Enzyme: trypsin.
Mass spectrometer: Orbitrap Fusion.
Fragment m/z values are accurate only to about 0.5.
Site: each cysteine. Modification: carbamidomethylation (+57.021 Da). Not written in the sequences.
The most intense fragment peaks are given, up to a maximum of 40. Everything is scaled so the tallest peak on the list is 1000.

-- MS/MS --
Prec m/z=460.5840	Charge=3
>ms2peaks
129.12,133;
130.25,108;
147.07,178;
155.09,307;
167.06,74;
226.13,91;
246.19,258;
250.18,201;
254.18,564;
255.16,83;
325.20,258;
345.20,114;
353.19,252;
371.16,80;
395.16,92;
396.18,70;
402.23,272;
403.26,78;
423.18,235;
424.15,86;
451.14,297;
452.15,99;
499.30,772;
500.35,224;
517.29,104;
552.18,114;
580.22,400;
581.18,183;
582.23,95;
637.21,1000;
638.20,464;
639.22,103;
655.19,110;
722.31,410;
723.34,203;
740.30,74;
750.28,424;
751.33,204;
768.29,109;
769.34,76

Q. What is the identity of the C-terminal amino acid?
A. Lysine [K].

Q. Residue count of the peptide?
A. The peptide has 13 residues.

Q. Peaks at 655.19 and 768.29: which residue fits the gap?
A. gap=113.10; residue=leucine or isoleucine (L/I); residue mass=113.08

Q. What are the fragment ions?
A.
147.07  y1 +K
246.19  y2 +V
345.20  y3 +V
402.23  y4 +G
499.30  y5 +P
250.18  y5++
655.19  b6
768.29  b7 +L
451.14  b4-H2O
580.22  b5-H2O
637.21  b6-H2O
750.28  b7-H2O
740.30  a7
403.26  y4 isotope
452.15  b4-H2O isotope
500.35  y5 isotope
581.18  b5-H2O isotope
638.20  b6-H2O isotope
751.33  b7-H2O isotope

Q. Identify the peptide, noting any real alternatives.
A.
1. EMAHEGLLPGVVK (confidence 99%)

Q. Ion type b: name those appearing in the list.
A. b6 and b7.

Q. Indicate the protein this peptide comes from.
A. Small ribosomal subunit protein uS14 (rpsN, Q10ZE2), residues 85 to 97.

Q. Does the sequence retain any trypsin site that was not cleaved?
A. No site was missed.

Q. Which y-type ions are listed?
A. y1, y2, y3, y4 and y5.